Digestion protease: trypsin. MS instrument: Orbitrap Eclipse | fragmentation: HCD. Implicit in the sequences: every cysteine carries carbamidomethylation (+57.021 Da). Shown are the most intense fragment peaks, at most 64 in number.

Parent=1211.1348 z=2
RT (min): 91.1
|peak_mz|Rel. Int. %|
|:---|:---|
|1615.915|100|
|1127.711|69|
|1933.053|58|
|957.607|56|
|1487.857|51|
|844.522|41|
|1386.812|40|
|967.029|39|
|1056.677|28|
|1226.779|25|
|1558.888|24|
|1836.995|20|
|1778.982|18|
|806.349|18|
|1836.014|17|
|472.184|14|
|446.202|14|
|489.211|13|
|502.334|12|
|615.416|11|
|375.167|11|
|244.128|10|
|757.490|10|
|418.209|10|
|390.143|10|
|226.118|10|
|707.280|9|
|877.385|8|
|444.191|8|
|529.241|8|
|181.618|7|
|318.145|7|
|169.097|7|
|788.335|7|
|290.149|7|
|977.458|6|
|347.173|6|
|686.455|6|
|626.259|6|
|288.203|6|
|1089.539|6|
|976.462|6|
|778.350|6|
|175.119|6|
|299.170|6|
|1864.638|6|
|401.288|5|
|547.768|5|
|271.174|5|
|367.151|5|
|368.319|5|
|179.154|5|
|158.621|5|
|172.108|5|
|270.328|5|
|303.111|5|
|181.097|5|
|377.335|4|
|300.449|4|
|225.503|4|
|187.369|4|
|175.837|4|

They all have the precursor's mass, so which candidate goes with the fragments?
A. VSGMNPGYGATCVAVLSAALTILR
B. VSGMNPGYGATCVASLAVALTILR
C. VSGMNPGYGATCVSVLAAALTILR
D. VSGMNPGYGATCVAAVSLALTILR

VSGMNPGYGATCVAVLSAALTILR, option A. Matches (b and y ions) = 24 for A, 21 for B, 21 for C and 21 for D.

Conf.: near certain
Matched peaks:
  169.10 b(2)-H2O
  175.12 y(1)
  226.12 b(3)-H2O
  244.13 b(3)
  271.17 y(2)-NH3
  288.20 y(2)
  303.11 int. GMN
  318.15 int. PGY
  347.17 a(4)
  375.17 b(4)
  390.14 int. SGMN
  401.29 y(3)
  446.20 int. PGYGA
  472.18 b(5)-NH3
  489.21 b(5)
  502.33 y(4)
  615.42 y(5)
  626.26 b(7)-NH3
  686.46 y(6)
  757.49 y(7)
  778.35 a(8)
  788.34 b(8)-H2O
  806.35 b(8)
  844.52 y(8)
  957.61 y(9)
  967.03 y(19)²⁺
  1056.68 y(10)
  1127.71 y(11)
  1226.78 y(12)
  1386.81 y(13)
  1487.86 y(14)
  1558.89 y(15)
  1615.92 y(16)
  1778.98 y(17)
  1836.01 y(18)
  1933.05 y(19)